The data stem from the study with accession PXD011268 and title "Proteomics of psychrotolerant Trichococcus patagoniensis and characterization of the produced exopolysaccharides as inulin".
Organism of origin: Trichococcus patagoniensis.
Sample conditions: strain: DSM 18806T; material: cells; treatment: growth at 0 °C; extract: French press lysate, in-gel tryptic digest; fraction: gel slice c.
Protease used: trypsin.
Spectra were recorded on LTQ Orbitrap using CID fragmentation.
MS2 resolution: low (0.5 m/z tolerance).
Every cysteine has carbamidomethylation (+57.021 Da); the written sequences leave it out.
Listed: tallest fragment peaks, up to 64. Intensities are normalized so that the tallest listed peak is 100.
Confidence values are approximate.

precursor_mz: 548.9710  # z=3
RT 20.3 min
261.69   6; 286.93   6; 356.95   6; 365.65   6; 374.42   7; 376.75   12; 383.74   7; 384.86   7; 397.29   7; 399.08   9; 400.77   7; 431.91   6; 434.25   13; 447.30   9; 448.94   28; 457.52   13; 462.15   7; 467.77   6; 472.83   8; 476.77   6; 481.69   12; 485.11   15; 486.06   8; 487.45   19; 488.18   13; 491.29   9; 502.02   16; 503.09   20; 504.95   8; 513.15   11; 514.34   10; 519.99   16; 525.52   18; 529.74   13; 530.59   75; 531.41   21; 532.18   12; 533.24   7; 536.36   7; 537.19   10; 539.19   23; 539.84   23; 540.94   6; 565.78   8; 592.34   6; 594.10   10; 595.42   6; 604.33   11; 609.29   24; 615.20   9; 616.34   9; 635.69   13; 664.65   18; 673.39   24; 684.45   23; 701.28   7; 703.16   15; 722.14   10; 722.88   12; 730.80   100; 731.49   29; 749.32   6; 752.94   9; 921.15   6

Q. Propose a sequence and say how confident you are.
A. ALDQSADKIVETAKR (prob. 99%)

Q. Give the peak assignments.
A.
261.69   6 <none>; 286.93   6 <none>; 356.95   6 <none>; 365.65   6 <none>; 374.42   7 <y(3)>; 376.75   12 <none>; 383.74   7 <none>; 384.86   7 <none>; 397.29   7 <none>; 399.08   9 <none>; 400.77   7 <none>; 431.91   6 <none>; 434.25   13 <none>; 447.30   9 <none>; 448.94   28 <none>; 457.52   13 <none>; 462.15   7 <none>; 467.77   6 <none>; 472.83   8 <y(8)++>; 476.77   6 <none>; 481.69   12 <none>; 485.11   15 <none>; 486.06   8 <none>; 487.45   19 <none>; 488.18   13 <none>; 491.29   9 <none>; 502.02   16 <none>; 503.09   20 <none>; 504.95   8 <none>; 513.15   11 <none>; 514.34   10 <none>; 519.99   16 <none>; 525.52   18 <y(14)+++>; 529.74   13 <none>; 530.59   75 <y(9)++>; 531.41   21 <none>; 532.18   12 <none>; 533.24   7 <none>; 536.36   7 <none>; 537.19   10 <none>; 539.19   23 <none>; 539.84   23 <none>; 540.94   6 <none>; 565.78   8 <y(10)++>; 592.34   6 <none>; 594.10   10 <none>; 595.42   6 <none>; 604.33   11 <y(5)>; 609.29   24 <y(11)++>; 615.20   9 <none>; 616.34   9 <none>; 635.69   13 <none>; 664.65   18 <none>; 673.39   24 <y(12)++>; 684.45   23 <none>; 701.28   7 <b(7)>; 703.16   15 <none>; 722.14   10 <none>; 722.88   12 <none>; 730.80   100 <y(13)++>; 731.49   29 <none>; 749.32   6 <none>; 752.94   9 <none>; 921.15   6 <none>